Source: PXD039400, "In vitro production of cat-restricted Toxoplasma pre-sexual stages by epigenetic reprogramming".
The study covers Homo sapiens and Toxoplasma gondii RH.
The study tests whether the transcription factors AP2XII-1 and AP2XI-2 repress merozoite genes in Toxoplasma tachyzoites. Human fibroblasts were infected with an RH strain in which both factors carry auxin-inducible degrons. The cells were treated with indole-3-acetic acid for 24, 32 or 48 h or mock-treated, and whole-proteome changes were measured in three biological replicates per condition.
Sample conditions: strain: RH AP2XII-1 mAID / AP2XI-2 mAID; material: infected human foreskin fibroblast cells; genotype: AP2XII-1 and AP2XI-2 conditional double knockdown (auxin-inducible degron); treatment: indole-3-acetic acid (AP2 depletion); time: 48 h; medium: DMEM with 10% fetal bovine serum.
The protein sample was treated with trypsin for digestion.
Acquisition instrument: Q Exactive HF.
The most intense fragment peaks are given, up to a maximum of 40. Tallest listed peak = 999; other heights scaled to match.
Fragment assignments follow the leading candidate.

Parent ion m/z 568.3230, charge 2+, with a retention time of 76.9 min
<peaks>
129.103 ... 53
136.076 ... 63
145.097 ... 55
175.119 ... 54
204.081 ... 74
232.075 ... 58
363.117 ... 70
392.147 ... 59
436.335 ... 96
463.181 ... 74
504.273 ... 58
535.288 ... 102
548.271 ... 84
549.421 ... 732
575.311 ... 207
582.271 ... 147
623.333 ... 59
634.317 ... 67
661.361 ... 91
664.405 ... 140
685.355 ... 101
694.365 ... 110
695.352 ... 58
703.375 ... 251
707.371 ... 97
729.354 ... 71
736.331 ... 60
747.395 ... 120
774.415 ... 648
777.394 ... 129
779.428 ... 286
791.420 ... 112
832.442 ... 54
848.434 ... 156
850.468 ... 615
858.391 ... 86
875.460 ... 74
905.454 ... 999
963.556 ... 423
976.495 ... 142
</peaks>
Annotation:
| m/z | ion |
|---|---|
| 664.405 | y5 |
| 779.428 | y6 +D |
| 850.468 | y7 +A |
| 963.556 | y8 +L |
| 129.103 | y1-H2O |
| 832.442 | y7-H2O |
| 145.097 | a2 |
| 392.147 | internal DFE |
| 463.181 | internal ADFE |
Peptide: TALADFELKK
Estimated confidence: high
Elemental formula: C52H86N12O16
Mass error: +2.6 ppm
Matched intensity: 25%
Protein: AMP-binding enzyme domain-containing protein (BN1205_094230, B6KA83)
Order taken from the database: T1-A2, F6-K10